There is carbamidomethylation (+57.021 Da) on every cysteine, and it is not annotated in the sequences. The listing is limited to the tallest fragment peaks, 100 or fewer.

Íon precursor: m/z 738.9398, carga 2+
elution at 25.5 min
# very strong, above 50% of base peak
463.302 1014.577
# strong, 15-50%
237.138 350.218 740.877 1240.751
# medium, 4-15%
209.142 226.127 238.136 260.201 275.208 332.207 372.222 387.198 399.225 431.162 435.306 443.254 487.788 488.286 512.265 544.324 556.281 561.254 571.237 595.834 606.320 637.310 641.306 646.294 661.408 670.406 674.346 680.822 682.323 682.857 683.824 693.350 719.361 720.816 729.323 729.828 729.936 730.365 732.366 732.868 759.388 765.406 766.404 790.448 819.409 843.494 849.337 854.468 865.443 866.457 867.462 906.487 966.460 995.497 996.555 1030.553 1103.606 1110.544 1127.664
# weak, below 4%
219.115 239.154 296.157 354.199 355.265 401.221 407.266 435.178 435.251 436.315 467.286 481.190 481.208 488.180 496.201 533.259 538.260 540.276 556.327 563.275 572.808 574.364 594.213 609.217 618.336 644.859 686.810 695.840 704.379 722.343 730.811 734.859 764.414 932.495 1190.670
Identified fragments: 275.21: y2 +KK, 574.36: y5 +AEV, 1014.58: y9, 1127.66: y10 +I, 1240.75: y11 +L, 670.41: y12++ +V, 237.14: b2 +HV, 350.22: b3 +L, 463.30: b4 +I, 661.41: b6 +PT, 790.45: b7 +E, 487.79: b9++ +IA, 1103.61: b10 +E, 996.56: y9-H2O, 332.21: b3-H2O, 443.25: b8-H2O++, 209.14: a2, 435.31: a4, 729.94: parent-H2O++, 488.29: b9++ M+1
Candidates, best first:
- HVLIPTEIAEVKK [99%]
Modified residues: none
Molecular formula: C68H117N17O19
Theoretical neutral mass: 1475.8712 Da
Mass error: -4.1 ppm
Share of listed intensity explained: 45%
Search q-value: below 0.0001

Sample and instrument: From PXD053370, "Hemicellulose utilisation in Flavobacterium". The sample derives from Flavobacterium sp. F52. The protease here was trypsin. The mass spectrometer used for acquisition was Orbitrap Fusion.